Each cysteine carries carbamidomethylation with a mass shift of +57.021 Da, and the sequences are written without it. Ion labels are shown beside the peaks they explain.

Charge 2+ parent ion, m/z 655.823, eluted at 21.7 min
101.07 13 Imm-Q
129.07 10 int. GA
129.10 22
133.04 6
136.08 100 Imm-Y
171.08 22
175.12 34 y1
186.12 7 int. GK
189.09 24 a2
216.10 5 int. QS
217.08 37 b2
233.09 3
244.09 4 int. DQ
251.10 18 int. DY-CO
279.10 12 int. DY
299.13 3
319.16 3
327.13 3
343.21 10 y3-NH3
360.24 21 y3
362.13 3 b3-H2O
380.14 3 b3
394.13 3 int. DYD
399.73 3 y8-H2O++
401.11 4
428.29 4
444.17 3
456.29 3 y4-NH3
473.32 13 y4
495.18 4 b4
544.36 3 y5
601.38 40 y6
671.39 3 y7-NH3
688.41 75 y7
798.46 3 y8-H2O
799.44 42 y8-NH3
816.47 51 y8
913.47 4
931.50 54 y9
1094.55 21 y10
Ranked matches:
#1 TDYDQSGAIGKR (confidence 99%)
Mods: none
Chemical formula: C54H87N17O21
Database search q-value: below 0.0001
Neutral mass: 1309.631 Da
Order not shown by the fragments: T1-D2, G10-K11

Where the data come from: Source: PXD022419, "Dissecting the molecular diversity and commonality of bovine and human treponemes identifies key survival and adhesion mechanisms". Conditions of this sample: material: cell pellet. Protein cleavage by trypsin. Data acquired on Q Exactive.